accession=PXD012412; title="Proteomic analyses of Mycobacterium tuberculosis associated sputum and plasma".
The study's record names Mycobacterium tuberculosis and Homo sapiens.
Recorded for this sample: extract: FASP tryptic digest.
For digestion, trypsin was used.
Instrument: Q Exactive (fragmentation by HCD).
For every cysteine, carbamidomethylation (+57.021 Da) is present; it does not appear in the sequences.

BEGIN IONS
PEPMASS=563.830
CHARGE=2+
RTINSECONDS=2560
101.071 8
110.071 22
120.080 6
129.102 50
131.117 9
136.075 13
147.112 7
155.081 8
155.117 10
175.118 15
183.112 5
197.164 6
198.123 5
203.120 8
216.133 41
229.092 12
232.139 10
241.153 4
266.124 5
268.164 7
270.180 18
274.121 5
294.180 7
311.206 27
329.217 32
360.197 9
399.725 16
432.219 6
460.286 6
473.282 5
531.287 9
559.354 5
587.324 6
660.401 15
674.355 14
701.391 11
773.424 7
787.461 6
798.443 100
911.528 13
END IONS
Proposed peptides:
1. SKLPGIVAEGR, 99%
PTMs: none; Monoisotopic mass: 1125.6506 Da; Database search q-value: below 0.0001; Neutral mass: 1125.645 Da; Stretches of unproven order: S1-K2, G5-I6, A8-E9
What each peak is: y8 798.443 | b2 216.133 | b3 329.217 | b3-18 311.206 | int GIV 270.180 | y8^2 399.725 | y1 175.118 | y9 911.528 | y7 701.391 | y2 232.139 | y5 531.287 | int PG 155.081 | int LPG 268.164 | y4 432.219 | b2-18 198.123
Likely interfering peptide: VMQHQYQVSNLGQR (3+, m/z 563.28): y3 360.197 | y4 473.282 | y5 587.324 | y6 674.355 | y7 773.424